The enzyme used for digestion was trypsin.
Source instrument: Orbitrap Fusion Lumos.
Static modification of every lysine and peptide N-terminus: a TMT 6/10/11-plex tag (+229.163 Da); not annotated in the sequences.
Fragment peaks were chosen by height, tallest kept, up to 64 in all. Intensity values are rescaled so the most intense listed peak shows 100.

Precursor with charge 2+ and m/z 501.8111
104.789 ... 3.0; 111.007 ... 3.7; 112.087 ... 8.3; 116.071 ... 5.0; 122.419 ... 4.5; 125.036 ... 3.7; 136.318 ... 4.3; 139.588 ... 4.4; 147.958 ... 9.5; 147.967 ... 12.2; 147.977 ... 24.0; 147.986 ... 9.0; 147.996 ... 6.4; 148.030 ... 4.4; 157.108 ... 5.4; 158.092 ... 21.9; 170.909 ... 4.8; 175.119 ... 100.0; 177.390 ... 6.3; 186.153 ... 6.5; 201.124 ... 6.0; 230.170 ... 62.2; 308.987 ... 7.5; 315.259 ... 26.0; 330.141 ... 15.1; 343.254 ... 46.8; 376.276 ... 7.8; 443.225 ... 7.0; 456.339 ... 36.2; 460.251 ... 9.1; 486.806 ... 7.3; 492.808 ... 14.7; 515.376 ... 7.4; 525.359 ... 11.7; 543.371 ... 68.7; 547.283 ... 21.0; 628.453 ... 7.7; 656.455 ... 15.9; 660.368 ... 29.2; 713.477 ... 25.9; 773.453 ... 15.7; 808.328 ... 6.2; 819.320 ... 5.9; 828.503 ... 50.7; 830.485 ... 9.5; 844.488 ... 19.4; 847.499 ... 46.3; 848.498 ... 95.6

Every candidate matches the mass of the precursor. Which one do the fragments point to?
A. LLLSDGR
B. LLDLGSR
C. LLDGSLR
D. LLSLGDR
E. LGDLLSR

(D)

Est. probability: 0.98
Fragment matches: [(175.119, "y1 +R"), (460.251, "y4 +LGD"), (547.283, "y5 +S"), (660.368, "y6 +L"), (343.254, "b1 +L"), (456.339, "b2 +L"), (543.371, "b3 +S"), (656.455, "b4 +L"), (713.477, "b5 +G"), (828.503, "b6 +D"), (157.108, "y1-H2O"), (158.092, "y1-NH3"), (330.141, "y3-NH3"), (443.225, "y4-NH3"), (525.359, "b3-H2O"), (315.259, "a1"), (515.376, "a3"), (492.808, "precursor-H2O++"), (201.124, "internal LS"), (112.087, "immonium R-NH3"), (230.170, "intact tag")]